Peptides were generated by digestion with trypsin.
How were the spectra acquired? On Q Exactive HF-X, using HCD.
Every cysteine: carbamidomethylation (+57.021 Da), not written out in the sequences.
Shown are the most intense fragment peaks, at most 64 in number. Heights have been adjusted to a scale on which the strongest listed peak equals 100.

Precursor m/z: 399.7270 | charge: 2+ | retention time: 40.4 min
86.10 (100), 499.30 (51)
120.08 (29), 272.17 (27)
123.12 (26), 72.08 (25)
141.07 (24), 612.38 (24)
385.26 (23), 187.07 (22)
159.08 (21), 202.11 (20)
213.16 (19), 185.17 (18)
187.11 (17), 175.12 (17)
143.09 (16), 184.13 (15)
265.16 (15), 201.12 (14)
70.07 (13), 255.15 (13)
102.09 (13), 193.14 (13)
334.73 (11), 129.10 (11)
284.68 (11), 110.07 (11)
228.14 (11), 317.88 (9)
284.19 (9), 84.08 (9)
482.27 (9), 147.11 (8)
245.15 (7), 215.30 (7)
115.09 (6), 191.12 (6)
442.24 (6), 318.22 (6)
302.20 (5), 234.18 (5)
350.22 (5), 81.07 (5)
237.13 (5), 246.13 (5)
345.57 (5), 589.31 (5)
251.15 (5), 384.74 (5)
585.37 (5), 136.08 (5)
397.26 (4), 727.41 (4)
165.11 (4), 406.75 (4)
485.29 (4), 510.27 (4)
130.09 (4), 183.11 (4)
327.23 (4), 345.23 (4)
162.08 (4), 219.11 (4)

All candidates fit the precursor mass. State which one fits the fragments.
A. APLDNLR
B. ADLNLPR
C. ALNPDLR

Pick B, ADLNLPR. b and y ions that find a matching peak: 2 for A, 7 for B and 2 for C.

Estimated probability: 0.99
Peak labels: 175.12 (y1) | 272.17 (y2) | 385.26 (y3) | 499.30 (y4) | 612.38 (y5) | 727.41 (y6) | 187.07 (b2) | 255.15 (y2-NH3) | 482.27 (y4-NH3) | 159.08 (a2) | 70.07 (P immonium) | 86.10 (L/I immonium)